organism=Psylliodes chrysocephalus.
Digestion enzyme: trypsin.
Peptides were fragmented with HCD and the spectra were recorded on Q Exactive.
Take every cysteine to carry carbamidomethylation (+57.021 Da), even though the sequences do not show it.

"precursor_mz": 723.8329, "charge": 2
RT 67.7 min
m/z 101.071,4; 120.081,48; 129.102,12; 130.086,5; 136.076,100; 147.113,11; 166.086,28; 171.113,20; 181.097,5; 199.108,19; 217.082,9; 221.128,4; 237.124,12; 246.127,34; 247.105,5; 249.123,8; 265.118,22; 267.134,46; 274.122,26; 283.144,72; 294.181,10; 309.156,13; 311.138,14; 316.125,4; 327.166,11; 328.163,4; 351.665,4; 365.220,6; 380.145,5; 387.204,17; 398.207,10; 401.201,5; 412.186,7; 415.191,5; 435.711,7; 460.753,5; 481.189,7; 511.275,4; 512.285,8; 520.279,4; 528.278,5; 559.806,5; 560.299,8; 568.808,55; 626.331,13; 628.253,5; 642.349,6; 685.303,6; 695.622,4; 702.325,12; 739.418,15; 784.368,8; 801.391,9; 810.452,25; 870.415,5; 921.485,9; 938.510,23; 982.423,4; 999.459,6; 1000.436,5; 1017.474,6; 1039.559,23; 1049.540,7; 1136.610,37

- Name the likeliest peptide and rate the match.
  CLLSNNVSEYTF (near certain, 99%)

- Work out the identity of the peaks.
  120.081 -> immonium F, 136.076 -> immonium Y, 166.086 -> y1, 246.127 -> a2, 249.123 -> y2-H2O, 267.134 -> y2, 274.122 -> b2, 316.125 -> internal SNN, 328.163 -> internal NNV, 380.145 -> internal SEY, 387.204 -> b3, 412.186 -> y3-H2O, 415.191 -> internal SNNV, 481.189 -> internal SEYT, 685.303 -> b6-NH3, 702.325 -> b6, 784.368 -> b7-NH3, 801.391 -> b7, 870.415 -> b8-H2O, 999.459 -> b9-H2O, 1000.436 -> b9-NH3, 1017.474 -> b9

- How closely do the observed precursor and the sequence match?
  The theoretical m/z is 723.8321, which gives an error of +1.1 ppm.

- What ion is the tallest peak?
  Identity of m/z 136.076: immonium Y - the immonium ion of tyrosine.

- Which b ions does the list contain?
  b2, b3, b6, b7 and b9.